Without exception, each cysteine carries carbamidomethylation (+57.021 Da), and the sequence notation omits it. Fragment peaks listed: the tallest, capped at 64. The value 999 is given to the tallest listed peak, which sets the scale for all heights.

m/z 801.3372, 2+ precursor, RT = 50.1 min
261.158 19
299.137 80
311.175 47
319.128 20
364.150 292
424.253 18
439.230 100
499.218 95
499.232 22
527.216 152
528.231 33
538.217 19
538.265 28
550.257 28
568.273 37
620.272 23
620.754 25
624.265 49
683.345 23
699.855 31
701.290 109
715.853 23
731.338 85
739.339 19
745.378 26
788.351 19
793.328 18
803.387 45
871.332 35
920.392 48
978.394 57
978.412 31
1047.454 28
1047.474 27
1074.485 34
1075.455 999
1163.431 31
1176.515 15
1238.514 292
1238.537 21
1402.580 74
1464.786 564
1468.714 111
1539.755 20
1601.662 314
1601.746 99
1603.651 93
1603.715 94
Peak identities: 439.23 y(4), 568.27 y(5) +E, 731.34 y(6) +Y, 978.39 y(8) +SC, 1075.46 y(9) +P, 1238.51 y(10) +Y, 701.29 y(11) 2+ +Y, 364.15 b(3) +AEY, 527.22 b(4) +Y, 624.27 b(5) +P, 871.33 b(7) +SC, 1163.43 b(9) +YE, 550.26 y(5)-H2O, 499.22 a(4), 1601.66 p
First choice: AEYYPSCYEPVSH
Certainty: high, 99%
Also possible: nothing close
Modified residues: only the fixed ones; Molecular formula: C72H96N16O24S; Theoretical neutral mass: 1600.6504 Da; Precursor mass error: +5.9 ppm; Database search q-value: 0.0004; Residues the ladder does not order: A1-E2, S6-C7, P10-H13

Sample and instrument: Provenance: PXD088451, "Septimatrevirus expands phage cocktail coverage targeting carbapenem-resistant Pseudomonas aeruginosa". Peptides were produced with trypsin as the protease. The mass spectrometer used for acquisition was timsTOF HT.